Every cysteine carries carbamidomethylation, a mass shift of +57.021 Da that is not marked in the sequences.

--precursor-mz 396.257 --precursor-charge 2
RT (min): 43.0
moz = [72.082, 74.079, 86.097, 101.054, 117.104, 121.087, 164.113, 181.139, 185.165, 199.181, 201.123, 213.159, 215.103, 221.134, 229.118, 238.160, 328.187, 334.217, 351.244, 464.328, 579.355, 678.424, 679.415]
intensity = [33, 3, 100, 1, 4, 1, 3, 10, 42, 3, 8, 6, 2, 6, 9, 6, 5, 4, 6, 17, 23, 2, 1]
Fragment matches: 181.139 (y_1), 351.244 (y_3), 579.355 (y_5), 678.424 (y_6), 213.159 (b_2), 164.113 (y_1-NH3), 334.217 (y_3-NH3), 185.165 (a_2), 201.123 (ID-CO internal), 229.118 (ID internal), 328.187 (VID internal), 72.082 (immonium V), 86.097 (immonium L/I)
ID: LVIDGLR[Label:13C(6)], 0.85; LVDIGLR[Label:13C(6)], 0.15
PTMs: a heavy SILAC label on R7; Elemental formula: C29[13C]6H64N10O10; Explained intensity: 85%; Neutral mass: 790.499 Da

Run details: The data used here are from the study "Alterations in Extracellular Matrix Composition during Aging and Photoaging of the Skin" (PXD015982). Species: Homo sapiens. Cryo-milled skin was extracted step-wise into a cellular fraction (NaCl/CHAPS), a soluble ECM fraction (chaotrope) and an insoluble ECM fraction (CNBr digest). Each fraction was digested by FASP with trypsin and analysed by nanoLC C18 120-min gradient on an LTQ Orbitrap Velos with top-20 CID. Experimental condition: material: skin, hip. Proteolysis: trypsin. Spectra were acquired on LTQ Orbitrap Velos.